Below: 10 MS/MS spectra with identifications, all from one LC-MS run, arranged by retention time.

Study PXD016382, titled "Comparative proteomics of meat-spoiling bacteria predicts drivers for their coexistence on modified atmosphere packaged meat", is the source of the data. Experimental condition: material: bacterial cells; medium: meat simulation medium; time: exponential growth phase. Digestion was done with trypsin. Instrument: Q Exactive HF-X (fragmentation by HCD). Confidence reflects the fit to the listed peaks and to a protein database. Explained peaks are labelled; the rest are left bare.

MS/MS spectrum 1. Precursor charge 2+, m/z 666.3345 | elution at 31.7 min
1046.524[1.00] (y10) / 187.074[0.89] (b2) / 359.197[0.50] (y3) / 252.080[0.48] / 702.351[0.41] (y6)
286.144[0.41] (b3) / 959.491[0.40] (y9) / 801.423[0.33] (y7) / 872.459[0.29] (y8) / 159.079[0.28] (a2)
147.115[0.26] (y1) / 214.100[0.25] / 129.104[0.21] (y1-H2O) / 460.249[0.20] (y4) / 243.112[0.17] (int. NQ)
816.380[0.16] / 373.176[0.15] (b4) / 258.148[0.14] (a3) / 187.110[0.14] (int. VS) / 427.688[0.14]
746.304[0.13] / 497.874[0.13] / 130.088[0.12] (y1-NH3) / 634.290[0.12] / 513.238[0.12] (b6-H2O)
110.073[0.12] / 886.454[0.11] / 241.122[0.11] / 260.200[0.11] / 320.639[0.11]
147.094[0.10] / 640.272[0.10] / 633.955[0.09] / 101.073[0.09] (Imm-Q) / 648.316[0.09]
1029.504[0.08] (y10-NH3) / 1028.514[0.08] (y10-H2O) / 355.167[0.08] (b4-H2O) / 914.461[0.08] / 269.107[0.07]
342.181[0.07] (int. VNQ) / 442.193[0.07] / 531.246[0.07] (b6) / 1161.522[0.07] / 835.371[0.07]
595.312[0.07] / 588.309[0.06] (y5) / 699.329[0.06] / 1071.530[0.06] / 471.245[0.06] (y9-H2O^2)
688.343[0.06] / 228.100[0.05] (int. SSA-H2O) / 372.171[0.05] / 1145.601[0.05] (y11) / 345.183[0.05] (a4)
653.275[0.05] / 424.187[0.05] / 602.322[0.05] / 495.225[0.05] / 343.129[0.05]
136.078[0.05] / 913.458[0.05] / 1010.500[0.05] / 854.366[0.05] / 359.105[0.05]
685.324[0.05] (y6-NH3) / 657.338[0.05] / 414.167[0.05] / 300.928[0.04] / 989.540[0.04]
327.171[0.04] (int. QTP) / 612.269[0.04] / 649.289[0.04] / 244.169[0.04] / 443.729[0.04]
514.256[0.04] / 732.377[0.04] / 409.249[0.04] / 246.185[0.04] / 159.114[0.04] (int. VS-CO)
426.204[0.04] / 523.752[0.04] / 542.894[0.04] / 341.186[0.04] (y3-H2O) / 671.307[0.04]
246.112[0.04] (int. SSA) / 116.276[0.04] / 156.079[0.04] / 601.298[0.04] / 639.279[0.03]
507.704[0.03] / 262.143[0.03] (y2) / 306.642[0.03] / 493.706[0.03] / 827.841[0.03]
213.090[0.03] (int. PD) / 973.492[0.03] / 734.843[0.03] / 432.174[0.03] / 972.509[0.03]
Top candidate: DAVSSAVNQTPDK
Match probability: 0.99
From protein: Flavocytochrome c (RAK27_07835, A0AAW9K2B2)

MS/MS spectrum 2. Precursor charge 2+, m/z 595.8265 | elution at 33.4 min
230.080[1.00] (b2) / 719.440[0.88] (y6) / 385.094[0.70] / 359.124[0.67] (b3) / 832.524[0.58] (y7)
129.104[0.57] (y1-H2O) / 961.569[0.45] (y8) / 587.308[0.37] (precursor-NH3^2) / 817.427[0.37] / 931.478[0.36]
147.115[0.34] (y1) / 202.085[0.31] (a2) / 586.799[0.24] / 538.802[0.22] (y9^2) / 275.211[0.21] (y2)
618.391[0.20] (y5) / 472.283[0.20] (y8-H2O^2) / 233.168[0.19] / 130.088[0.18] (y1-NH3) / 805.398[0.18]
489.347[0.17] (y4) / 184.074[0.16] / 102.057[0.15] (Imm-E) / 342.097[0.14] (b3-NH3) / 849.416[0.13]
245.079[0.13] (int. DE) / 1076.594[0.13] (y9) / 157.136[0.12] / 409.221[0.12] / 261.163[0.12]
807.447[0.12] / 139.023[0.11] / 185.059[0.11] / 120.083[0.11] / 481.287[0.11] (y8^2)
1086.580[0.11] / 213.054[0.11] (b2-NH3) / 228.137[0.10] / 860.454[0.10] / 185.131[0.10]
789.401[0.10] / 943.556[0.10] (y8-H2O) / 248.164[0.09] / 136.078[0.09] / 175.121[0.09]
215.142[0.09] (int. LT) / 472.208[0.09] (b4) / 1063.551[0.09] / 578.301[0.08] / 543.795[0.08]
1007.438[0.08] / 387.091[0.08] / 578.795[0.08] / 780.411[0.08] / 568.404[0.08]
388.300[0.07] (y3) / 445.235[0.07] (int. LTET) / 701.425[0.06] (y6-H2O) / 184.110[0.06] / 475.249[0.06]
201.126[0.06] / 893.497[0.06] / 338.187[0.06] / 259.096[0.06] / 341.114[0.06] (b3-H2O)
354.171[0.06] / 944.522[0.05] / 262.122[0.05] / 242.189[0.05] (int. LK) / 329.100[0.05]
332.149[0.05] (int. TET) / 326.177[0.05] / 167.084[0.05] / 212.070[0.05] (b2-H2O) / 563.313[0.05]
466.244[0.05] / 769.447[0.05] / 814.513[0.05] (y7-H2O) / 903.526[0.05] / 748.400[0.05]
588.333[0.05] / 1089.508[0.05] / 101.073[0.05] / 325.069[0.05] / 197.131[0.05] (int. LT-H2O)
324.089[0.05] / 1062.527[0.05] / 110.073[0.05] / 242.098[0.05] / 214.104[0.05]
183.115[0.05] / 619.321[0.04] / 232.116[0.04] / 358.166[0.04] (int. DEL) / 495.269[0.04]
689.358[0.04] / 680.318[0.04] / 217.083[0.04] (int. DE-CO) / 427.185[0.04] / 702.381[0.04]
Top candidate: NDELTETLKK
Match probability: 0.99
From protein: Helix-turn-helix transcriptional regulator (RAK27_03760, A0AAW9JW89)

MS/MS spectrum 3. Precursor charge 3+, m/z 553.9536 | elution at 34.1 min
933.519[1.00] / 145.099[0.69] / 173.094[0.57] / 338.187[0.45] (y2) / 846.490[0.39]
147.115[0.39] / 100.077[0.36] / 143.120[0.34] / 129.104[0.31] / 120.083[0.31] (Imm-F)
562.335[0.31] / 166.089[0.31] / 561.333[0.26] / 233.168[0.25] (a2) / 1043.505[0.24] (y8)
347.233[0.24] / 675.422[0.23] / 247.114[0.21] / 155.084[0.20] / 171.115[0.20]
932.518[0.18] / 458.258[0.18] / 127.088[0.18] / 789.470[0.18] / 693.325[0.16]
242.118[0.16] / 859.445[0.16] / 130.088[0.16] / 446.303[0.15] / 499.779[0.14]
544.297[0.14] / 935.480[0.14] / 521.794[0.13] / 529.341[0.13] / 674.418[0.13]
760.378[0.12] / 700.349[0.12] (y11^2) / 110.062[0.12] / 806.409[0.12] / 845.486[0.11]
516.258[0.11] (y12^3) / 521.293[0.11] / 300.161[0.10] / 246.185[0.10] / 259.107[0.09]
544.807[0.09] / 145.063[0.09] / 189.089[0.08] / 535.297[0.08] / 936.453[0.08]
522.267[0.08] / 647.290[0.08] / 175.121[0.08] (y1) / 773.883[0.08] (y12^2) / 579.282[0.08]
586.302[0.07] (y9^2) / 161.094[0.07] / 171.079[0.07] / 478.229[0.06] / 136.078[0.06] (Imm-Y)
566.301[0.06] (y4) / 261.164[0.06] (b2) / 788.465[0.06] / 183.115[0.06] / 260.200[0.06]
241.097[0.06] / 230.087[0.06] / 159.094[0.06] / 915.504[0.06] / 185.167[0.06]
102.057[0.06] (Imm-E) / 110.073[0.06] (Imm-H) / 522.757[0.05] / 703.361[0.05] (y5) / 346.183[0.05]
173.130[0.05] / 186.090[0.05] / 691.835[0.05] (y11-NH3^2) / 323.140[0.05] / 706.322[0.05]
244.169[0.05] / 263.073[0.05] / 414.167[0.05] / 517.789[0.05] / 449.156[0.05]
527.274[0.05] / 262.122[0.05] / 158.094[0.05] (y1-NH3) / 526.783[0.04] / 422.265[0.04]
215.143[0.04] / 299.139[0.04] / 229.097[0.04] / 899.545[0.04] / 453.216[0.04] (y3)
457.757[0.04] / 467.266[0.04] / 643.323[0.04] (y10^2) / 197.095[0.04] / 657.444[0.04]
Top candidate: LFNNKPNEHLDYR
Match probability: 0.90
From protein: Glutathione reductase (gorA, A0AAW9JQB9)
Another precursor seems to contribute: ATSGNIDVTVK, charge 2, m/z 552.81; its peaks: y1 147.115, b2 173.094, y2 246.185, y3 347.233, y4 446.303, y5 561.333, y6 674.418, y7 788.465, y8 845.486, y9 932.518

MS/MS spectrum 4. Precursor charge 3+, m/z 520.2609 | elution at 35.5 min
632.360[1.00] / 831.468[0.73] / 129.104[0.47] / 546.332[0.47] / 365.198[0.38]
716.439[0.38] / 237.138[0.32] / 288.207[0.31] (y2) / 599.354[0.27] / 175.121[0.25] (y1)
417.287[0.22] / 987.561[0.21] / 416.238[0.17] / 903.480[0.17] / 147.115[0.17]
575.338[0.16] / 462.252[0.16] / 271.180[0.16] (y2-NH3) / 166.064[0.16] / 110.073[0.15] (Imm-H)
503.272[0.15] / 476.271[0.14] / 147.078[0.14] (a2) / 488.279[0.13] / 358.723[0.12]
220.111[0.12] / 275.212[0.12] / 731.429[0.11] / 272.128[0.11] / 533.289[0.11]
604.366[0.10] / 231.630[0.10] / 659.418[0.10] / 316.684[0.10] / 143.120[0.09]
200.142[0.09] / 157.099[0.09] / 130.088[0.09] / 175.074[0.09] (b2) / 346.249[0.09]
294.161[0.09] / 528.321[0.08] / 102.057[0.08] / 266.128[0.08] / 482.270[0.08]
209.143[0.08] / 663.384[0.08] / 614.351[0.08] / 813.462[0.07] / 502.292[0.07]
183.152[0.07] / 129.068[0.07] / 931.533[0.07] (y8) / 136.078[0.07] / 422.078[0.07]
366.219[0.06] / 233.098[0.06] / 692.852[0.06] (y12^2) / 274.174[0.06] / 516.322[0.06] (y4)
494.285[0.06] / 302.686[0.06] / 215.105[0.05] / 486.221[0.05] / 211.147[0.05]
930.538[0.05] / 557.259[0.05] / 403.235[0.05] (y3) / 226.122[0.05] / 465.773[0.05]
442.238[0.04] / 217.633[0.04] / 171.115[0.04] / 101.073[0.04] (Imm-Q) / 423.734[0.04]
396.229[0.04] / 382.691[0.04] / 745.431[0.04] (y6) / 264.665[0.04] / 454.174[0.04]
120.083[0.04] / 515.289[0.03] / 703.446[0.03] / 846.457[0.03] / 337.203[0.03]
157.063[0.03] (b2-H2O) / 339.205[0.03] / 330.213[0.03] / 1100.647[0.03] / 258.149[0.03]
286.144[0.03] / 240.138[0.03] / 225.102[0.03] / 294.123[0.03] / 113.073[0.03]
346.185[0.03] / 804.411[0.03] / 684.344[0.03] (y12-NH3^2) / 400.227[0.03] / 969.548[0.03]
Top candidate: SSNDSHVSTQLDLR
Match probability: 0.90
From protein: Endonuclease MutS2 (mutS2, A0AAW9JPK1)

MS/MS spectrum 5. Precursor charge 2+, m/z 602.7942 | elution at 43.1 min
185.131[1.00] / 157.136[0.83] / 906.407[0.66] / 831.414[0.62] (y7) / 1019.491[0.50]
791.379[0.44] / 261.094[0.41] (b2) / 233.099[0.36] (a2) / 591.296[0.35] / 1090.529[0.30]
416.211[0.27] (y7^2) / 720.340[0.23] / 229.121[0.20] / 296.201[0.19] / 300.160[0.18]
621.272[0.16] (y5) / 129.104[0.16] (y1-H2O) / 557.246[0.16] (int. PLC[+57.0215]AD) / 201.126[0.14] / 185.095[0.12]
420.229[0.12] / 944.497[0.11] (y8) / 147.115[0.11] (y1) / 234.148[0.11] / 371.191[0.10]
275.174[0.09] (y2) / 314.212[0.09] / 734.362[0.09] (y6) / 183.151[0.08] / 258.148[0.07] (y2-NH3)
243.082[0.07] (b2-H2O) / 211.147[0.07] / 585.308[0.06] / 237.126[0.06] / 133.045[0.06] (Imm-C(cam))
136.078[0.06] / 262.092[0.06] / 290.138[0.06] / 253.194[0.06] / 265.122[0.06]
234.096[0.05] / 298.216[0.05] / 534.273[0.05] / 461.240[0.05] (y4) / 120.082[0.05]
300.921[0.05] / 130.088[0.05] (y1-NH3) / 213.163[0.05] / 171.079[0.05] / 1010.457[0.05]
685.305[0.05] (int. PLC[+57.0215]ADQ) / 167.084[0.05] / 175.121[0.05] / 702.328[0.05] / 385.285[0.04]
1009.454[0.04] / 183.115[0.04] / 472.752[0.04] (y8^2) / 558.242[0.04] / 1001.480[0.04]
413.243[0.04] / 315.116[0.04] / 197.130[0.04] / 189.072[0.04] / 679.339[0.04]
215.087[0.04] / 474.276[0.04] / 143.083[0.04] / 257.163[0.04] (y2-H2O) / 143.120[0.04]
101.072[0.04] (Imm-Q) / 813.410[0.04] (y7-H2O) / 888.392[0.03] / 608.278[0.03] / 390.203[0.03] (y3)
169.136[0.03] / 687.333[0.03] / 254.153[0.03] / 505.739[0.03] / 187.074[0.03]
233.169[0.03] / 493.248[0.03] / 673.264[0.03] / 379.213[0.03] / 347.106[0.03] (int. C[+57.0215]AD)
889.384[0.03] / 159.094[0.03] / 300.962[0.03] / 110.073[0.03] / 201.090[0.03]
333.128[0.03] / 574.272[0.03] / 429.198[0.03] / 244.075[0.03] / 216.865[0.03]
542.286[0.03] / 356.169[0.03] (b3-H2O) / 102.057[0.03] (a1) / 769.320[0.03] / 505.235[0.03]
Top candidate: EMLPLC[+57.0215]ADQK
Match probability: 0.99
From protein: Aldo/keto reductase (RAK27_17300, A0AAW9K0N8)
Another precursor seems to contribute: IALDAEGNWSK, charge 2, m/z 602.31; its peaks: b2 185.131, y2 234.148, b3 298.216, b4 413.243, y3 420.229, y4 534.273, y5 591.296, y6 720.340, y7 791.379, y8 906.407, y9 1019.491, y10 1090.529

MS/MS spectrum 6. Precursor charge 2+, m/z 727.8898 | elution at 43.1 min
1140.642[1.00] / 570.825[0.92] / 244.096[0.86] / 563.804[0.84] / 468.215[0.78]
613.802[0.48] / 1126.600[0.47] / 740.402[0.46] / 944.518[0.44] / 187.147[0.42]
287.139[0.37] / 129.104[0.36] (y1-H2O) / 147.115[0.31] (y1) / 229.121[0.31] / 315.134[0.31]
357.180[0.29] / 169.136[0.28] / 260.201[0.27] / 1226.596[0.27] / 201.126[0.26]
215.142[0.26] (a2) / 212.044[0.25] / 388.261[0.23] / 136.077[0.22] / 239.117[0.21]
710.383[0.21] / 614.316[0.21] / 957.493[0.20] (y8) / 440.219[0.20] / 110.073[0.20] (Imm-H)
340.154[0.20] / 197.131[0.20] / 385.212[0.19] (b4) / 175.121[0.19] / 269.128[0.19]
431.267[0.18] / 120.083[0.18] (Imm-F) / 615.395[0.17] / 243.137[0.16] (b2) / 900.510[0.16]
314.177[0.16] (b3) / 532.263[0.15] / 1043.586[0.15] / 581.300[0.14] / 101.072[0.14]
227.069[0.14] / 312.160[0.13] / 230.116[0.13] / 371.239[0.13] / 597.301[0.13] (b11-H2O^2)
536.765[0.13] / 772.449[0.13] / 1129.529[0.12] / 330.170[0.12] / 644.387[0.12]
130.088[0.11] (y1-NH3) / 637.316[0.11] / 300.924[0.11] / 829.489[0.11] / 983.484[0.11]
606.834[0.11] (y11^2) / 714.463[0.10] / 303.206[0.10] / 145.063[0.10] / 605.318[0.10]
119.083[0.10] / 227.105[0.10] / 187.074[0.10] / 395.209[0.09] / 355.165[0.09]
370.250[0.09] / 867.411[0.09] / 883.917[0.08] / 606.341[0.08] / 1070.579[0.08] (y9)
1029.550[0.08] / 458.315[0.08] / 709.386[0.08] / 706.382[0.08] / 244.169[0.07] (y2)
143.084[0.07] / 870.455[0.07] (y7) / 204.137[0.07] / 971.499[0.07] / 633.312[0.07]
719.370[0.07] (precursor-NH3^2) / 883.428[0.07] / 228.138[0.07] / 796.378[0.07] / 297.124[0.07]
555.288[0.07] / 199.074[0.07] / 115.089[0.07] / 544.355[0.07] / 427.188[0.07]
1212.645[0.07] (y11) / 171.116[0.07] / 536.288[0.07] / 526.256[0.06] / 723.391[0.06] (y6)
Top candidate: IEAAISFVEHNPK
Match probability: 0.90
From protein: Carbamate kinase (arcC, A0AAW9JQ06)

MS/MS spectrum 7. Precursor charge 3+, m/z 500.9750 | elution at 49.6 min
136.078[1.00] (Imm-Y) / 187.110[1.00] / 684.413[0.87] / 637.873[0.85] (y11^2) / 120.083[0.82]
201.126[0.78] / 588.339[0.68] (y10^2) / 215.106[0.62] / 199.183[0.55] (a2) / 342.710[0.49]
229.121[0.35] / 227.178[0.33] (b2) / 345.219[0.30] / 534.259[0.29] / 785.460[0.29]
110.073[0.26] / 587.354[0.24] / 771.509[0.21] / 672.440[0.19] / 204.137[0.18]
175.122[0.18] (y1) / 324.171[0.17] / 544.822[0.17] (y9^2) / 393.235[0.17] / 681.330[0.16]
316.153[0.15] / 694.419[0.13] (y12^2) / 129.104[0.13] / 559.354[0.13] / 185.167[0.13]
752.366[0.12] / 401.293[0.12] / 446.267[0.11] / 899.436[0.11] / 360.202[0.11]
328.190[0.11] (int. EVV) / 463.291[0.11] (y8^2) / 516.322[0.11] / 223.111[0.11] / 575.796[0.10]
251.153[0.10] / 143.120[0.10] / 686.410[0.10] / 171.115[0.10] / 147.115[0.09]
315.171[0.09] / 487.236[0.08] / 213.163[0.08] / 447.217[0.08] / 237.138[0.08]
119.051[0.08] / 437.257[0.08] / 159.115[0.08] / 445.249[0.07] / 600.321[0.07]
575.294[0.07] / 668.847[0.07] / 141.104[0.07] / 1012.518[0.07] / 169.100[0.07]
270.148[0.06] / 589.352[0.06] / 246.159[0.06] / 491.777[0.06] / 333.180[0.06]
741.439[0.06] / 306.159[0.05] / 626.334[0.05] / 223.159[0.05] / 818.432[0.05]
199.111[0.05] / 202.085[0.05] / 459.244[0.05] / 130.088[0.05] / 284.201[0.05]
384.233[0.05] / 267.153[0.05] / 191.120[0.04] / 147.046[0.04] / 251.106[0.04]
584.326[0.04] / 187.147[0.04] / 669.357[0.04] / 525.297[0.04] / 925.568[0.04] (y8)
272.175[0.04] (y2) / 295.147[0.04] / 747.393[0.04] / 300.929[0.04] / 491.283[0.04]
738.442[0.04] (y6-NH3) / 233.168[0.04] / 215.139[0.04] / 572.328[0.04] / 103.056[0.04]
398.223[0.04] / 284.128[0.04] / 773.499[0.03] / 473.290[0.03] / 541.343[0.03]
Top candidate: LLVSYGIEVVRPR
Match probability: 0.99
From protein: Arginine deiminase family protein (RAK27_03465, A0AAW9K1S5)

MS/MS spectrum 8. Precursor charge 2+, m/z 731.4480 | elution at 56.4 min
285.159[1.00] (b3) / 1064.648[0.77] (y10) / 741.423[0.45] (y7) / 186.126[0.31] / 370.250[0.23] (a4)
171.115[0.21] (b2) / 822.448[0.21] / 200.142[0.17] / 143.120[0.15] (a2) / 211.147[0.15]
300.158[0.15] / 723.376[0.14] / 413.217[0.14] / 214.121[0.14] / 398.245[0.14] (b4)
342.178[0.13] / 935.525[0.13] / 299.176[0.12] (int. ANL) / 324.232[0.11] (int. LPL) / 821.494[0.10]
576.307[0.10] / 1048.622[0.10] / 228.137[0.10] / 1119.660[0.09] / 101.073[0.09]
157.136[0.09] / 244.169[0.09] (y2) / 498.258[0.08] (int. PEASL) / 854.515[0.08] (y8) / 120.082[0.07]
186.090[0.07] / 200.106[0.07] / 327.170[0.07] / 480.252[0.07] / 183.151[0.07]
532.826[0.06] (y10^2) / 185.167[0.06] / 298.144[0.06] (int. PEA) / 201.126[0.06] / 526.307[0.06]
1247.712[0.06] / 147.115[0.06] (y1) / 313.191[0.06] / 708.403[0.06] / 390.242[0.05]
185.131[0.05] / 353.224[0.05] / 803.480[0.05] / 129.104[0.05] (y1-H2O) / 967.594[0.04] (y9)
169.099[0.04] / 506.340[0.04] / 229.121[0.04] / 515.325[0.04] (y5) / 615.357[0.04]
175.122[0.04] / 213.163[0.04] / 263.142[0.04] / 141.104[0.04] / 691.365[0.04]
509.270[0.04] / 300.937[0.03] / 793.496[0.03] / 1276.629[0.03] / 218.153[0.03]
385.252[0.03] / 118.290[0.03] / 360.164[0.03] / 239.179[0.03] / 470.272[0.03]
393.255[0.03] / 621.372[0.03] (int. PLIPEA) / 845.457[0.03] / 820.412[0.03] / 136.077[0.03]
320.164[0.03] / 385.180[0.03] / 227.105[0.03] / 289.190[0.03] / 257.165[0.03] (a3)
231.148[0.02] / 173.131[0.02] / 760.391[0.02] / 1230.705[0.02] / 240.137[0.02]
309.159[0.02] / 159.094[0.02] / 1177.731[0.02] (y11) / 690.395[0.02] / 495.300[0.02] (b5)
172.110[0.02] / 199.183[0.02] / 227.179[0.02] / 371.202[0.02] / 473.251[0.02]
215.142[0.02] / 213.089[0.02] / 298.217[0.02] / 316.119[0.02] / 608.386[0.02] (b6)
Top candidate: VANLPLIPEASLPK
Match probability: 0.99
From protein: Putative pyruvate, phosphate dikinase regulatory protein (RAK27_04900, A0AAW9K2M5)
Another precursor seems to contribute: NVQALIVFGETAAK, charge 2, m/z 730.92; its peaks: b2 214.121, y2 218.153, y3 289.190, y4 390.242, b4 413.217, b5 526.307, y6 576.307, y7 723.376, y8 822.448, y9 935.525, y10 1048.622, y11 1119.660, y12 1247.712

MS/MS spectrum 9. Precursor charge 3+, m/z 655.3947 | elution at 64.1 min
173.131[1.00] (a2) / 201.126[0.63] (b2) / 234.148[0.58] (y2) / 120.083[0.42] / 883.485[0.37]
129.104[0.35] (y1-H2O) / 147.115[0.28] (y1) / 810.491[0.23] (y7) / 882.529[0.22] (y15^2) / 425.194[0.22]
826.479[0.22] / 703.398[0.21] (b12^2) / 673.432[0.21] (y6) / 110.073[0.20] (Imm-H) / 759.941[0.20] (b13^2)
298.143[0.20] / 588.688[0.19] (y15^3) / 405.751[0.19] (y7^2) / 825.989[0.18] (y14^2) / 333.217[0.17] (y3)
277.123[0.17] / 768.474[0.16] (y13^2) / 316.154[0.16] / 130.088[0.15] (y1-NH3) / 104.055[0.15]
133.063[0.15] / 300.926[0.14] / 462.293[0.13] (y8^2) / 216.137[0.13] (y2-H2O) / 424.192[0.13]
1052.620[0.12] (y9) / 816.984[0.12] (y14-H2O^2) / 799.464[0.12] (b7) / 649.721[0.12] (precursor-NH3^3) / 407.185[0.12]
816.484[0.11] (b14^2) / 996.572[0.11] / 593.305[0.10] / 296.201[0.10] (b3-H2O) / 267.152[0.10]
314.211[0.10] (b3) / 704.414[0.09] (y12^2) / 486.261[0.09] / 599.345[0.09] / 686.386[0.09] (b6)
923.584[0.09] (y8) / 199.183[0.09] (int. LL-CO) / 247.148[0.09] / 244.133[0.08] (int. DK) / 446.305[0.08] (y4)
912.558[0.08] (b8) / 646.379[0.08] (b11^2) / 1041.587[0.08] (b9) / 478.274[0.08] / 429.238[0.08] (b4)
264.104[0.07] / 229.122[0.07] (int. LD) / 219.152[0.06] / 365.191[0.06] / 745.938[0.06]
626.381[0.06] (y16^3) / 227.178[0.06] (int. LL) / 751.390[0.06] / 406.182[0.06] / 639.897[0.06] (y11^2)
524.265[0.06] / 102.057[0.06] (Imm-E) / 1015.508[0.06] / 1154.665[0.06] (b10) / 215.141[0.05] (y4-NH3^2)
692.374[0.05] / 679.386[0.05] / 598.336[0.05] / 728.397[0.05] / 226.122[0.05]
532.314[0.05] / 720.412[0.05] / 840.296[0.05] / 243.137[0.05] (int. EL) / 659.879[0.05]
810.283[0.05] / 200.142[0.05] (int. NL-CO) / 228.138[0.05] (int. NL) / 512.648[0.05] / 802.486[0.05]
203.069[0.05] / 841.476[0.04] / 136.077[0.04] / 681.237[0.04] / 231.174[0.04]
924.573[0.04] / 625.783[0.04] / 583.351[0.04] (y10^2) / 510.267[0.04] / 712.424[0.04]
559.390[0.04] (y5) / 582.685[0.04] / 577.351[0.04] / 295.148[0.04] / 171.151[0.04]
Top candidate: SLLDKELIELHNLLVSK
Match probability: 0.99
From protein: Glutamyl-tRNA(Gln) amidotransferase subunit A (gatA, A0AAW9K2H9)
Another precursor seems to contribute: DSLLGFFAQVSK, charge 2, m/z 656.36; its peaks: b2 203.069, b3 316.154, b5 486.261, y5 532.314, y6 679.386, y8 883.485

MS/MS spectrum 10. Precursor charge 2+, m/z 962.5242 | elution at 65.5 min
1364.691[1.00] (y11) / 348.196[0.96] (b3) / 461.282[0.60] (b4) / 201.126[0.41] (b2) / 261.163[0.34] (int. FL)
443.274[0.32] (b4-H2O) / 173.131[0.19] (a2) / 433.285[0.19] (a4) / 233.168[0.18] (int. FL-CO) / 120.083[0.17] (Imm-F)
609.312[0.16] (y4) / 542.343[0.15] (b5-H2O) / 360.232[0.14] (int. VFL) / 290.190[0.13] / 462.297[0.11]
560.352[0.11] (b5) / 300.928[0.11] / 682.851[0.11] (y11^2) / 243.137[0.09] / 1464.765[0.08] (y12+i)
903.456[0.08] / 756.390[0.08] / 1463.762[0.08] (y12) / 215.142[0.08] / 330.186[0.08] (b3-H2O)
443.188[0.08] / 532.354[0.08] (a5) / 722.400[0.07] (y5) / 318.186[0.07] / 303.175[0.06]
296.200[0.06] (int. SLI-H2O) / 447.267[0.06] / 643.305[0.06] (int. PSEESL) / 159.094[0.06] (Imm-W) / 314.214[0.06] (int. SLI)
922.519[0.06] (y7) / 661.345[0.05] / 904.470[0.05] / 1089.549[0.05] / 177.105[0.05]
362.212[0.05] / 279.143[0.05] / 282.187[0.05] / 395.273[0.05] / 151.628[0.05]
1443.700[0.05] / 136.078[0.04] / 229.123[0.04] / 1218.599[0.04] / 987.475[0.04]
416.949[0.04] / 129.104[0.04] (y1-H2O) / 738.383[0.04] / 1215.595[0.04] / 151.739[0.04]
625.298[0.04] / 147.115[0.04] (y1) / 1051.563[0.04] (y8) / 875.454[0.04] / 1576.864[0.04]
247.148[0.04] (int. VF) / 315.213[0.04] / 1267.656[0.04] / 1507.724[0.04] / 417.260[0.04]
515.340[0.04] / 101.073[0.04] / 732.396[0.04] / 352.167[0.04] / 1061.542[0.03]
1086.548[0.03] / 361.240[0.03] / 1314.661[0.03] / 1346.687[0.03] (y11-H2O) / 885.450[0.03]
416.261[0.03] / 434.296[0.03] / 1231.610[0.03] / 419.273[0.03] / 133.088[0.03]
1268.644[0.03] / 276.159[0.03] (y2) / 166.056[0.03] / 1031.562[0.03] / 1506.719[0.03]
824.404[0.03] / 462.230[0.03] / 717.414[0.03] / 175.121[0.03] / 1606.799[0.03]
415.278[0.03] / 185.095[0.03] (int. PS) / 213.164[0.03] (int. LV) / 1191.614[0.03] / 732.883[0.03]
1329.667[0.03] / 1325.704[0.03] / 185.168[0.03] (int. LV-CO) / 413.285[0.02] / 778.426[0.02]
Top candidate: TVFLVPSEESLIFWEK
Match probability: 0.99
From protein: VOC family protein (RAK27_09740, A0AAW9JZM9)